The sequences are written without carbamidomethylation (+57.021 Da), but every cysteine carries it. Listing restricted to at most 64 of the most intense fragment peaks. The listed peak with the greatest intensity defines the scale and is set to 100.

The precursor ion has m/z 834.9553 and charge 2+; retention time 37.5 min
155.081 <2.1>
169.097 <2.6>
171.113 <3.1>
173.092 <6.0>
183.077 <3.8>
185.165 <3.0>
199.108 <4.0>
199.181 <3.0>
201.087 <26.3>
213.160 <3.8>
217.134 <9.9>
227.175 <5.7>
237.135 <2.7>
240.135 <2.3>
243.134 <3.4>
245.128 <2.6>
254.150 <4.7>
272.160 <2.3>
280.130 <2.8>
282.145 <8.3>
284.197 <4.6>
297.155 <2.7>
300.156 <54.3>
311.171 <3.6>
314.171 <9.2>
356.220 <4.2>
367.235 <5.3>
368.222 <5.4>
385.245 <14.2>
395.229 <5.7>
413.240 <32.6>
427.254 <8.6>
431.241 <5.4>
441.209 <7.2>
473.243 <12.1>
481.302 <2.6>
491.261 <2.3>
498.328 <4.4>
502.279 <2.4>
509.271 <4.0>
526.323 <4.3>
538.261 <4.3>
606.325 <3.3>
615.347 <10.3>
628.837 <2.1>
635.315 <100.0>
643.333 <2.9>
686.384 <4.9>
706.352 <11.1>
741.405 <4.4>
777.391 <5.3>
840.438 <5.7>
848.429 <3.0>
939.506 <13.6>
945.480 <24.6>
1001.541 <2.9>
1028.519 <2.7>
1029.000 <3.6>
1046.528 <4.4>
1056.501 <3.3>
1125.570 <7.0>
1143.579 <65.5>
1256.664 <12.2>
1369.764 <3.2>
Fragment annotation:
int PA: 169.097
int AV: 171.113
a2: 173.092
b2-H2O: 183.077
int VI-CO: 185.165
int PT: 199.108
int IL-CO: 199.181
b2: 201.087
int VI: 213.160
int IL: 227.175
int HV: 237.135
int PAA: 240.135
a3: 272.160
b3-H2O: 282.145
int AVI: 284.197
b3: 300.156
int PAAA: 311.171
a4: 385.245
b4-H2O: 395.229
b4: 413.240
int PPHV: 431.241
y4: 441.209
y10 2+: 473.243
a5: 498.328
int PTPAAA: 509.271
b5: 526.323
y5: 538.261
y13 2+: 628.837
y6: 635.315
y7: 706.352
y8: 777.391
y9: 848.429
y10: 945.480
y11-H2O: 1028.519
y11: 1046.528
y12-H2O: 1125.570
y12: 1143.579
y13: 1256.664
Sequences that fit: {"EAVILPTPAAAPPHVGE": "very high"}
PTMs: none; Calculated monoisotopic mass: 1667.8883 Da; Error: +4.7 ppm; Matched intensity: 79%; Backbone bonds with an ion: 12 of 16; Measured neutral mass: 1667.896 Da; Stretches of unproven order: E1-A2, H14-E17

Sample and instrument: Biological source: Arabidopsis thaliana. Freeze-dried seeds extracted in Tris/sucrose/KCl/MgCl2 buffer with cycloheximide and chloramphenicol; chloroform/methanol precipitation; tryptic digest; Oasis HLB SPE cleanup; nanoAcquity 2-D UPLC coupled to Q Exactive HF. Enzyme used for proteolysis: trypsin. The peptide ions were fragmented by HCD; the mass spectrometer was Q Exactive HF.